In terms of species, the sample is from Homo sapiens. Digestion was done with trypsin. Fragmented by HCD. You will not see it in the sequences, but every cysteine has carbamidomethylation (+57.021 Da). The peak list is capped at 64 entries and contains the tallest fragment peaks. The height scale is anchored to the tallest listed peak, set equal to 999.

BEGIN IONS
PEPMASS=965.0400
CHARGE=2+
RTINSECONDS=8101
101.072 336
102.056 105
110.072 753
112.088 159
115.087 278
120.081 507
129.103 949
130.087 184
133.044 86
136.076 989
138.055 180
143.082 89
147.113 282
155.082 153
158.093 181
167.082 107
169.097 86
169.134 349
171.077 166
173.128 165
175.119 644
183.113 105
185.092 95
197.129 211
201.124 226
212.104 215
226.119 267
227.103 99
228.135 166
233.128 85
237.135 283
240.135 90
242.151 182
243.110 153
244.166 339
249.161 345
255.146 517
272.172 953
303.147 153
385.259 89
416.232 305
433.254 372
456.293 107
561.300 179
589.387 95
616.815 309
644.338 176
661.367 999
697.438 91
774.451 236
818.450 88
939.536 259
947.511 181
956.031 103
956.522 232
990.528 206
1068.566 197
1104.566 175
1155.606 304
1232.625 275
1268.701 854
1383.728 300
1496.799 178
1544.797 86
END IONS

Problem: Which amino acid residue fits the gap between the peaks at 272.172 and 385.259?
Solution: Observed difference: 113.087. Matching residue: leucine or isoleucine (L/I). Residue mass: 113.084.

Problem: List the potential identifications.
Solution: LYRLDLSENQIQAIPR
Assignment confidence: 0.90
Close rivals: none in contention

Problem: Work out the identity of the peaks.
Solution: 661.37 [b5]; 136.08 [immonium Y]; 272.17 [y2]; 1268.70 [y11]; 175.12 [y1]; 255.15 [y2-NH3]; 433.25 [b3]; 249.16 [a2]; 101.07 [immonium Q]; 616.82 [b10²⁺]; 416.23 [b3-NH3]; 1155.61 [y10]; 1383.73 [y12]; 1232.63 [b10]; 939.54 [y8]; 774.45 [b6]; 956.52 [p-NH3²⁺]; 201.12 [int LS]; 990.53 [b8]; 1068.57 [y9]; 242.15 [int QI]; 158.09 [y1-NH3]; 1496.80 [y13]; 644.34 [b5-NH3]; 1104.57 [b9]; 173.13 [int LS-CO]; 112.09 [immonium R-NH3]; 243.11 [int NQ]; 456.29 [y4]; 183.11 [int LS-H2O]; 102.06 [immonium E]; 956.03 [p-H2O²⁺]; 697.44 [y6]; 385.26 [y3]; 818.45 [y14-NH3²⁺]; 1544.80 [b13]